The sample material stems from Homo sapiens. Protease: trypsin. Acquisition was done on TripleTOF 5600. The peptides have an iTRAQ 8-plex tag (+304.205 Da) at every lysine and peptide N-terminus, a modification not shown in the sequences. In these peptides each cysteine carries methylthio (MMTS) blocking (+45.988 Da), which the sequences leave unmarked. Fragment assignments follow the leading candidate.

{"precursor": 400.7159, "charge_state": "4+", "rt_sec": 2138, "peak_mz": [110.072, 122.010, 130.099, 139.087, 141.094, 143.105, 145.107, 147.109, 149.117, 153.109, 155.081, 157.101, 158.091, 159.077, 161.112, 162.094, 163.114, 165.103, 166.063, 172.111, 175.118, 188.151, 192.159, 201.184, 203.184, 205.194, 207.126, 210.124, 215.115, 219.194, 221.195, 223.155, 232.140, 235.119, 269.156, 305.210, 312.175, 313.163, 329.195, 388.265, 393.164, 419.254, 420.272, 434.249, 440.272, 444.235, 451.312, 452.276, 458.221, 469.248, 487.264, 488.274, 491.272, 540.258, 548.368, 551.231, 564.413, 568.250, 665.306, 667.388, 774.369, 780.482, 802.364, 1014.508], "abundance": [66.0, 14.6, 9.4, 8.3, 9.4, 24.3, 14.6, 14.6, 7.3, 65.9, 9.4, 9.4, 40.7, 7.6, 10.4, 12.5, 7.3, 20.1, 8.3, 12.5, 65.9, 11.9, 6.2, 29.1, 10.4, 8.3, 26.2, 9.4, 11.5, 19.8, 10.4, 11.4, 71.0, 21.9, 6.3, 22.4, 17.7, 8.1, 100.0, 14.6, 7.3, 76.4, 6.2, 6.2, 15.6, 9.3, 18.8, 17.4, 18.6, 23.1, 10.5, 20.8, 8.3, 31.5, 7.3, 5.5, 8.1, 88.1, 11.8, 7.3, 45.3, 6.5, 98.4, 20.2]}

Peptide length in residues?
It has 12 residues.

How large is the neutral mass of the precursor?
1598.834 Da, where the mass equals 4 times (m/z − 1.00728).

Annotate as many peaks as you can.
imm(H) 110.072, internal PG 155.081, y1-NH3 158.091, internal GT 159.077, y3^2+ 165.103, y1 175.118, y2-NH3 215.115, y2 232.140, internal PH 235.119, intact tag 305.210, y3 329.195, b1 419.254, b5^2+ 458.221, y5-H2O 469.248, y5 487.264, a2 540.258, b2-NH3 551.231, b2 568.250, b3 665.306, y7-H2O 667.388, a4 774.369, y8-H2O 780.482, b4 802.364, b6 1014.508

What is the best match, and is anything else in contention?
NCPHIVVGTPGR (99%)